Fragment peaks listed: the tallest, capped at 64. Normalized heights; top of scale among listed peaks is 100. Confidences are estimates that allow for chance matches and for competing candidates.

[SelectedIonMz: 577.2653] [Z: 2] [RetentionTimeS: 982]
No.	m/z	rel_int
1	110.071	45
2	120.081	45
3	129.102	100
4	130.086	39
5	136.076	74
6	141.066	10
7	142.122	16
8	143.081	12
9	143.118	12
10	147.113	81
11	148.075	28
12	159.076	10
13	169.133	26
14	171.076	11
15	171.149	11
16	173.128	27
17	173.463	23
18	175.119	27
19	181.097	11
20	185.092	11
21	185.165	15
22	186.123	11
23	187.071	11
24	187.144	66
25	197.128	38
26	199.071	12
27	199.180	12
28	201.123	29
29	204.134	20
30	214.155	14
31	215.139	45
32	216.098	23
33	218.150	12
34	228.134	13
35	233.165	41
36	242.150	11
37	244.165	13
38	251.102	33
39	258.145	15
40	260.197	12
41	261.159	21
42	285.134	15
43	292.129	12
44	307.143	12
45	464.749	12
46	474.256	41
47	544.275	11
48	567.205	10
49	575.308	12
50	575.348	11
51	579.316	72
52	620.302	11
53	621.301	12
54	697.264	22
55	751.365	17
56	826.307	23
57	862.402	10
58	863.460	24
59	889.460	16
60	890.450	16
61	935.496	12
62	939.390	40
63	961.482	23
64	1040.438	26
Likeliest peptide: ITLEC(cam)TEC(cam)K - 99%
Modified residues: carbamidomethylation on C5 and carbamidomethylation on C8 | Molecular formula: C46H80N12O18S2 | Precursor mass error: +0.5 ppm | Matched intensity: 32% | Bonds covered: 6 of 8 | Measured neutral mass: 1152.516 Da
Annotation:
y1-H2O 129.102
y1-NH3 130.086
y1 147.113
a2 187.144
b2-H2O 197.128
b2 215.139
y2 307.143
y5 697.264
y6 826.307
y7 939.390
y8 1040.438

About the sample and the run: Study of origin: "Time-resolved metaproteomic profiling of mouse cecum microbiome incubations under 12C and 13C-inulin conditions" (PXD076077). Protein cleavage by trypsin. Instrument and fragmentation method: Orbitrap Fusion, HCD.